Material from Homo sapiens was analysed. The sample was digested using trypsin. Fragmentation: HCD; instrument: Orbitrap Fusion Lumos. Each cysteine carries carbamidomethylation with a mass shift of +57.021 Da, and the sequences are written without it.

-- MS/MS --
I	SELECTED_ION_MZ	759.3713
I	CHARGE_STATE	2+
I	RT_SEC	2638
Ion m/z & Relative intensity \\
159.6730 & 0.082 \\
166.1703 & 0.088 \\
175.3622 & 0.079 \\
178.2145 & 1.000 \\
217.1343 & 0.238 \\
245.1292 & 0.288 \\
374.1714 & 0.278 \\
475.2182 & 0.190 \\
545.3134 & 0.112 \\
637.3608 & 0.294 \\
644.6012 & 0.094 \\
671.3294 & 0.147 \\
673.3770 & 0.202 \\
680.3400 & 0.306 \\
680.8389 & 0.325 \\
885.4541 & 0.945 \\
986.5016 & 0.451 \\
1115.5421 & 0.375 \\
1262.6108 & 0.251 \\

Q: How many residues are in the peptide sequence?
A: Residues: 13.

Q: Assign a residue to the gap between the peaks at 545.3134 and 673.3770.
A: That is a gap of 128.0636, so it matches glutamine (Q) (residue mass 128.0586).

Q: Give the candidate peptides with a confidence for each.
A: GTPFETPDQGK(+114.04)AR
Confidence: 0.99
Runners-up: none found

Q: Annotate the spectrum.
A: y4 545.3134 | y5 673.3770 | y7 885.4541 | y8 986.5016 | y9 1115.5421 | y10 1262.6108 | y11^2+ 680.3400 | y11-18^2+ 671.3294 | int. PF-28 217.1343 | int. PF 245.1292 | int. PFE 374.1714 | int. TPFE 475.2182 | y11^2+ iso1 680.8389

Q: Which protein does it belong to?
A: ORM1-like protein 1 (ORMDL1, Q9P0S3), residues 69 to 81 (not unique: other genes encoding it, 2).

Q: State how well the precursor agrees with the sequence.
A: Error +0.7 ppm vs. calculated m/z 759.3708.

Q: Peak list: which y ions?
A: y4, y5, y7, y8, y9, y10 and y11.